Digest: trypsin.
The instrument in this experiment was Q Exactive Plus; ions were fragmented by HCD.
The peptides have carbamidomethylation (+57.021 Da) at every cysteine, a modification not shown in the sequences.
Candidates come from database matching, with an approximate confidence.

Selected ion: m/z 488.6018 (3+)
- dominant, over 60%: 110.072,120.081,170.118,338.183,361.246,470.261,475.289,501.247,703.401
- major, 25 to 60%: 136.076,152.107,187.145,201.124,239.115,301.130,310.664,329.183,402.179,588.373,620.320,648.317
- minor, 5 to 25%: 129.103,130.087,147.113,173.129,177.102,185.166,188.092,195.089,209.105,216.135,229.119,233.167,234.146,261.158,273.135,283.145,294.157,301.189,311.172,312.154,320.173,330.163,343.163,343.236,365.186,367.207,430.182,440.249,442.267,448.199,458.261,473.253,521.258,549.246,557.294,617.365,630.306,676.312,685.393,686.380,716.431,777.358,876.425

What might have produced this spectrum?
VTHYFIDLNK(hib)K (highly likely, 90%)

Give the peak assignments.
mz,ion
110.072,imm H
120.081,imm F
129.103,y(1)-18
130.087,y(1)-17
136.076,imm Y
147.113,y(1)
173.129,a(2)
201.124,b(2)
229.119,int. ID
239.115,int. TH
273.135,int. HY-28
301.130,int. HY
301.189,int. NK(hib)-28
320.173,b(3)-18
329.183,int. NK(hib)
338.183,b(3)
343.163,int. DLN
343.236,y(2)-18
361.246,y(2)
402.179,int. THY
442.267,int. LNK(hib)
448.199,int. HYF
458.261,y(3)-17
473.253,a(4)
475.289,y(3)
501.247,b(4)
549.246,int. THYF
557.294,int. DLNK(hib)
588.373,y(4)
620.320,a(5)
630.306,b(5)-18
648.317,b(5)
685.393,y(5)-18
686.380,y(5)-17
703.401,y(5)
876.425,b(7)

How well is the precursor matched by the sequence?
The m/z calculates to 488.6013, so the error is +1.1 ppm.

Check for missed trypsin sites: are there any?
Missed sites: 0.

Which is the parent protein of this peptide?
Phytanoyl-CoA hydroxylase-interacting protein (Phyhip, Q8K0S0), residues 34 to 44.